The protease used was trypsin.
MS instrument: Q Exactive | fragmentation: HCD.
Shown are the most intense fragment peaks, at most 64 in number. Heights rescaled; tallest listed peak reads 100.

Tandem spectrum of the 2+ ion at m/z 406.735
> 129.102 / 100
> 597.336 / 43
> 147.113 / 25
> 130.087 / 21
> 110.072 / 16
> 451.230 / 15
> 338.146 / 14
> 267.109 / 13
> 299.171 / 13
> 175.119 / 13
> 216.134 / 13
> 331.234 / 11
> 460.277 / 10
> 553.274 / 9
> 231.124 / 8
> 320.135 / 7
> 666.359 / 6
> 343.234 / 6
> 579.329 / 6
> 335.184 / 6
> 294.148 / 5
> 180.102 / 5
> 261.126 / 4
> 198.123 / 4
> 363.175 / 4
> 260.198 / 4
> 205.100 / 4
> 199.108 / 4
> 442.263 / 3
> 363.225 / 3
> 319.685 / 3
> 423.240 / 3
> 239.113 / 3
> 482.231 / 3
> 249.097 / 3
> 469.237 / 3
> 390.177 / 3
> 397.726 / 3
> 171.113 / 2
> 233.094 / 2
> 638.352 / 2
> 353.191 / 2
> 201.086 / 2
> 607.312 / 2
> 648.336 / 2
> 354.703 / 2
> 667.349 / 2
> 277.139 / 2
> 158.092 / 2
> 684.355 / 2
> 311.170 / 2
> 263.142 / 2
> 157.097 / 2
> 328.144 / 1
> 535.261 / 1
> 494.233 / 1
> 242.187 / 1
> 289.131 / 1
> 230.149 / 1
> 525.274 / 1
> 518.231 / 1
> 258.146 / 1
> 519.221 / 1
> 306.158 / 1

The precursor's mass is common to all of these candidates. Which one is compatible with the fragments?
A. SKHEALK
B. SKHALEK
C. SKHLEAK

The answer is A.

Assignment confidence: 99%
Peak identities: H immonium at 110.07, y1-H2O at 129.10, y1-NH3 at 130.09, y1 at 147.11, b2-H2O at 198.12, b2-NH3 at 199.11, internal EA at 201.09, b2 at 216.13, internal HE-CO at 239.11, y2-H2O at 242.19, internal HE-H2O at 249.10, y2 at 260.20, internal HE at 267.11, b5^2+ at 277.14, y5^2+ at 299.17, internal HEA-H2O at 320.14, y3 at 331.23, b3-H2O at 335.18, internal HEA at 338.15, b3 at 353.19, y6-NH3^2+ at 354.70, y6^2+ at 363.23, parent-H2O^2+ at 397.73, y4-H2O at 442.26, internal HEAL at 451.23, y4 at 460.28, b4 at 482.23, a5 at 525.27, b5-H2O at 535.26, b5 at 553.27, y5-H2O at 579.33, y5 at 597.34, b6 at 666.36